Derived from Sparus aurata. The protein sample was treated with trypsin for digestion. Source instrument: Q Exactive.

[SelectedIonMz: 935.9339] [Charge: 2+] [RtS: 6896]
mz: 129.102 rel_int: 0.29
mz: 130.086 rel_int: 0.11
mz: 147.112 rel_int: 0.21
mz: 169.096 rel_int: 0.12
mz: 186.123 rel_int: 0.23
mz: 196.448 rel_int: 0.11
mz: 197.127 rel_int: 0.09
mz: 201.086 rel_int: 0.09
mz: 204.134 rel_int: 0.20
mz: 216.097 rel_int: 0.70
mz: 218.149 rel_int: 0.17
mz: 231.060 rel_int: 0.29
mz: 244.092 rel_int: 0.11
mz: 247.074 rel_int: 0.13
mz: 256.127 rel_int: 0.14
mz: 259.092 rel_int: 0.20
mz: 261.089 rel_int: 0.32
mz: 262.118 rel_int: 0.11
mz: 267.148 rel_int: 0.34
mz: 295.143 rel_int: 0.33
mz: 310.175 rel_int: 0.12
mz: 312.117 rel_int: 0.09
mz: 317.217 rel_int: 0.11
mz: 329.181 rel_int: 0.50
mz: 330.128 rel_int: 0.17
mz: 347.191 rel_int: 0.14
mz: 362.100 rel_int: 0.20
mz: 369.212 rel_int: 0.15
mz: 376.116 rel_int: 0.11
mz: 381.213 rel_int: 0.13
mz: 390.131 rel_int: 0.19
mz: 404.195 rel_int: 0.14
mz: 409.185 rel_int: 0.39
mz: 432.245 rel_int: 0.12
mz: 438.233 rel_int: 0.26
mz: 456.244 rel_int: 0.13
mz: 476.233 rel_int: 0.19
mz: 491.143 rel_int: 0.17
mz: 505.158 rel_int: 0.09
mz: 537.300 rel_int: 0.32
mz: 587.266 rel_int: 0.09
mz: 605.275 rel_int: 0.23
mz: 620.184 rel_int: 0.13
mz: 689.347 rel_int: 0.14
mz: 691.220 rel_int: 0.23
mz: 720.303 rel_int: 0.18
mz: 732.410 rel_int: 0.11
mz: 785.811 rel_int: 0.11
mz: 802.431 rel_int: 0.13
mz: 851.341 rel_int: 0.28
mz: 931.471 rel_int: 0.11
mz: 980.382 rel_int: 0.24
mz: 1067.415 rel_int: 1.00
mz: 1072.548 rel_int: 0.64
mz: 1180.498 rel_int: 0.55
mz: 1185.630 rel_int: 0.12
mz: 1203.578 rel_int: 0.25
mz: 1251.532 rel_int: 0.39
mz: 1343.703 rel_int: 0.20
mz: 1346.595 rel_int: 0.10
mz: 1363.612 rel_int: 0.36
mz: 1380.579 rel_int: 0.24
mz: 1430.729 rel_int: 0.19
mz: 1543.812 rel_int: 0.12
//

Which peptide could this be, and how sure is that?
FFNVC[Carbamidomethyl]GSQELEQDLGK [very strong, 99%]

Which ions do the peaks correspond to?
409.185 -> b3 | 1363.612 -> y12 | 267.148 -> a2 | 295.143 -> b2 | 129.102 -> y1-H2O | 1203.578 -> y11 | 186.123 -> y2-H2O | 147.112 -> y1 | 204.134 -> y2 | 689.347 -> y6 | 802.431 -> y7 | 432.245 -> y4 | 931.471 -> y8 | 130.086 -> y1-NH3 | 317.217 -> y3 | 1346.595 -> y12-NH3
Probable co-eluting peptide: DDMEEALSEMDEEEAK (2+, m/z 935.87): 218.149 -> y2 | 231.060 -> b2 | 347.191 -> y3 | 362.100 -> b3 | 476.233 -> y4 | 491.143 -> b4 | 605.275 -> y5 | 620.184 -> b5 | 691.220 -> b6 | 720.303 -> y6 | 851.341 -> y7 | 980.382 -> y8 | 1067.415 -> y9 | 1180.498 -> y10 | 1251.532 -> y11 | 1380.579 -> y12